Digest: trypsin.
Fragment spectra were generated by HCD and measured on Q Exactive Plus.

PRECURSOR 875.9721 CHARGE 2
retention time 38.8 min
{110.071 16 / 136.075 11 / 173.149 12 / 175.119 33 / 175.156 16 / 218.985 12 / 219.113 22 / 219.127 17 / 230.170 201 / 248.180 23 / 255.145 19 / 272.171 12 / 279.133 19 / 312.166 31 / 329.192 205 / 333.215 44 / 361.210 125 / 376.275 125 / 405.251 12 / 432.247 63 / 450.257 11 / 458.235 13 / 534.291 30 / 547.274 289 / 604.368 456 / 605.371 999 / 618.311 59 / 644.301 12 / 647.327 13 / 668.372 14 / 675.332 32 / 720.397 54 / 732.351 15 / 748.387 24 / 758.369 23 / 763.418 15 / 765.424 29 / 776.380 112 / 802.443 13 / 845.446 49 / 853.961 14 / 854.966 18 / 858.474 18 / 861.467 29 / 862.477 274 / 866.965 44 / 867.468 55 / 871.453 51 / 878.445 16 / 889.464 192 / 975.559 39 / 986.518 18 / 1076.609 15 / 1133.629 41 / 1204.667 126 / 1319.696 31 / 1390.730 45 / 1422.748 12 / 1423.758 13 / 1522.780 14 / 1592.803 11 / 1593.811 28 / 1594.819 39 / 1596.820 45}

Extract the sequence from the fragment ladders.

The precursor has m/z 875.9721 and charge 2+, which gives a neutral mass of 1749.930 Da.

y ladder as read from the C-terminus, with water plus a proton (19.018) as the base:
y1 175.119: +156.101 = R
y2 272.171: +97.052 = P
y3 329.192: +57.021 = G
y4 458.235: +129.043 = E
y6 668.372: +210.137 = possibly L/I + P (order not shown)
y7 765.424: +97.052 = P
y8 862.477: +97.053 = P
y9 975.559: +113.082 = L/I
y10 1076.609: +101.050 = T
y11 1133.629: +57.020 = G
y12 1204.667: +71.038 = A
y13 1319.696: +115.029 = D
y14 1390.730: +71.034 = A
What is left from the last y ion to MH+: 360.21 = M with the terminal +229.16

b series, read from the N-terminus, starting from a proton (1.007):
b1 361.210: +360.203 = M with the terminal +229.16
b2 432.247: +71.037 = A
b3 547.274: +115.027 = D
b4 618.311: +71.037 = A
b5 675.332: +57.021 = G
b6 776.380: +101.048 = T
b7 889.464: +113.084 = L/I
b8 986.518: +97.054 = P
b 1422.748: +436.230 = a gap that this step does not resolve
Between the last b ion and the whole peptide (MH+ - H2O): 310.18 = a gap that this step does not resolve

Partial sequence: [TMT6plex]-MADAGTLPP{210.137}EGPR. L = Leu or Ile.

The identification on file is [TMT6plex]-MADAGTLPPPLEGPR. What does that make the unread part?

- PL: calculated 210.137, observed 210.137
The peptide's calculated mass is 1749.929 Da.

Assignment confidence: confident, 99%
Assigned peaks:
- 175.119: y1
- 230.170: tag ion
- 255.145: y2-17
- 272.171: y2
- 312.166: y3-17
- 329.192: y3
- 333.215: a1
- 361.210: b1
- 405.251: internal LPPP
- 432.247: b2
- 458.235: y4
- 534.291: internal PPPLE
- 547.274: b3
- 618.311: b4
- 668.372: y6
- 675.332: b5
- 748.387: a6
- 758.369: b6-18
- 765.424: y7
- 776.380: b6
- 845.446: y8-17
- 861.467: a7
- 862.477: y8
- 866.965: precursor-18^2
- 867.468: precursor-18^2 M+1
- 871.453: b7-18
- 889.464: b7
- 975.559: y9
- 986.518: b8
- 1076.609: y10
- 1133.629: y11
- 1204.667: y12
- 1319.696: y13
- 1390.730: y14
- 1422.748: b12
- 1423.758: b12 M+1